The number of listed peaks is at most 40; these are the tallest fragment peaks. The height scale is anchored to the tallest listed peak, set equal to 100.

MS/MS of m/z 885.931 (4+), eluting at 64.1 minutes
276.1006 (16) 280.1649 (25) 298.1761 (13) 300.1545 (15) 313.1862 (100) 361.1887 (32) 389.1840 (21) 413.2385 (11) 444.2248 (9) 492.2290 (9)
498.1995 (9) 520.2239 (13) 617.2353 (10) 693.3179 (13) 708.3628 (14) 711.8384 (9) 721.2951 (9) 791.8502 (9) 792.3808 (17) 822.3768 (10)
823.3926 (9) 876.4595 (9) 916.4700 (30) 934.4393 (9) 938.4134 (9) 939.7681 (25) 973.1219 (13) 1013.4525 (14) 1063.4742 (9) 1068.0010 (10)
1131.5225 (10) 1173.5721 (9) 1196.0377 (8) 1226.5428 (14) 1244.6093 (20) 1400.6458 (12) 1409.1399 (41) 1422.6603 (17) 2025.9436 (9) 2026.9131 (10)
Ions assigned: 708.36 y6 | 823.39 y7 +D | 938.41 y8 +D | 1226.54 y10 +C[Carbamidomethyl]K | 1422.66 y12 +PV | 711.84 y12++ | 791.85 y13++ +C[Carbamidomethyl] | 1013.45 y18++ | 1131.52 y20++ +HV | 1196.04 y21++ +E | 1409.14 y25++ | 939.77 y25+++ | 313.19 b3 +IQA | 1400.65 y25-NH3++ | 280.16 internal PTV-H2O | 298.18 internal PTV | 300.15 internal GLE | 693.32 internal PVTEEH
Proposed peptides:
1. IQALPTVPVTEEHVGSGLEC[Carbamidomethyl]PVC[Carbamidomethyl]KDDYALGER as its M+1 isotope	high, 90%
Modifications: carbamidomethylation on C20 and carbamidomethylation on C23; Formula: C152H243N41O52S2; Theoretical neutral mass: 3538.7072 Da; Bond coverage: 11 of 31; Protein's organism: Homo sapiens; Precursor neutral mass: 3539.695 Da (M+1 peak); Residues the ladder does not order: I1-A3, L4-V7, P8-E11, H13-V14, G15-E19, P21-V22, C23-K24, Y27-R32

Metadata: organism=Homo sapiens. Conditions of this sample: clinical group: rheumatoid arthritis; material: CD4+ T cells; treatment: tocilizumab; time: 4 months; method: LC-MS/MS Q Exactive. Protease for the digest: trypsin. The spectra were recorded with HCD fragmentation.